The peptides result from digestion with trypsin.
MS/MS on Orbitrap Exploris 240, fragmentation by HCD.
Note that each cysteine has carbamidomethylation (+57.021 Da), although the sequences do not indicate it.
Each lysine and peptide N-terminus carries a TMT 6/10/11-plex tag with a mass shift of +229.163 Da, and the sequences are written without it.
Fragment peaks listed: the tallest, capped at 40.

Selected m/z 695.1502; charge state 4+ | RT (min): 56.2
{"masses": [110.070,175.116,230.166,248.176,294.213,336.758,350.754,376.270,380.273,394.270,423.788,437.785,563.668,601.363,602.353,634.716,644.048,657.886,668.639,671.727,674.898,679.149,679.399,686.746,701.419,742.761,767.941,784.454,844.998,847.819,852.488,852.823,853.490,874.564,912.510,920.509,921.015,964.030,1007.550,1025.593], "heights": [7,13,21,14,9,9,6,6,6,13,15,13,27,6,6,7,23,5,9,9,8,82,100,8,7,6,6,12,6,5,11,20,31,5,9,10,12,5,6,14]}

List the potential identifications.
1. KISSPTGSKDLQM[+15.9949]VNISLR	very strong

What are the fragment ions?
679.399  parent-CH4SO++++ isotope
679.149  parent-CH4SO++++
563.668  b10+++
644.048  b12+++
230.166  tag ion
1025.593  y9-CH4SO+
437.785  b4++
394.270  b3++
175.116  y1+
784.454  y7-CH4SO+
294.213  b1++
912.510  y8-CH4SO+
701.419  y6+
602.353  y5+
350.754  b2++
601.363  b11+++
844.998  b10++
874.564  b4+

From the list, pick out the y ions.
y1, y5 and y6.

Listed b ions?
b1, b2, b3, b4, b10, b11 and b12.

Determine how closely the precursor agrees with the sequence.
The expected m/z is 695.1595, making the error -13.4 ppm.